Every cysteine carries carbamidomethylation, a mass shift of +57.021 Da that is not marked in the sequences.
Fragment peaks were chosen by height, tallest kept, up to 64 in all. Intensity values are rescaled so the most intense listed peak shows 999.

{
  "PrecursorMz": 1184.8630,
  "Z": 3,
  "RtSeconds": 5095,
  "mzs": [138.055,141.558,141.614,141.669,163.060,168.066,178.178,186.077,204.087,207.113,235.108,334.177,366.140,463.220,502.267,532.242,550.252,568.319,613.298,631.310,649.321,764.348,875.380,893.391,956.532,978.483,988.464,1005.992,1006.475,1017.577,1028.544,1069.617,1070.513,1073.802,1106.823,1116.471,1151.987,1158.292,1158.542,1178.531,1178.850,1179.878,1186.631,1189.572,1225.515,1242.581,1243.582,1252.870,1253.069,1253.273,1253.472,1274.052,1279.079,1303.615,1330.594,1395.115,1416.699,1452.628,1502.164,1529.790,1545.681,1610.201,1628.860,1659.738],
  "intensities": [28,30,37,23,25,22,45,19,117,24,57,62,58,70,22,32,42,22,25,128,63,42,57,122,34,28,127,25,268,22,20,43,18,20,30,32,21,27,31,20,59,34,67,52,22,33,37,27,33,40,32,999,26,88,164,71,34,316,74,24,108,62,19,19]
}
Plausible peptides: {"SFVESVDEIPFADDVEDTYDDKTEDSSLQEK": 0.90}
PTMs: none
Chemical formula: C152H226N34O64
Calculated monoisotopic mass: 3551.5475 Da
Cleavages seen: 11 of 30
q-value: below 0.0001
From protein: [F-actin]-monooxygenase MICAL3 (Mical3, Q8CJ19)
Residues: 1512-1542
Species: Mus musculus
Neutral mass: 3551.567 Da
Order not shown by the fragments: S1-F2, D13-K31
Interpreted peaks: a2 = 207.113, b2 = 235.108, b3 = 334.177, b4 = 463.220, b5-H2O = 532.242, b5 = 550.252, b6-H2O = 631.310, b6 = 649.321, b7 = 764.348, b8-H2O = 875.380, b8 = 893.391, a9 = 978.483, b9-H2O = 988.464, b9 = 1006.475, y28+++ = 1073.802, y29+++ = 1106.823, y19++ = 1116.471, y20++ = 1151.987, parent-H2O+++ = 1178.850, y21++ = 1225.515, y22++ = 1274.052, b12-H2O = 1303.615, y23++ = 1330.594, y24++ = 1395.115, y25++ = 1452.628, y26++ = 1502.164, y27++ = 1545.681, y28++ = 1610.201, y29++ = 1659.738

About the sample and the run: Recorded for this sample: organism: Mus musculus; material: brain; treatment: untreated; extract: MAX glycopeptide enrichment. The digesting enzyme was trypsin. Data were collected with HCD fragmentation on Orbitrap Fusion Lumos.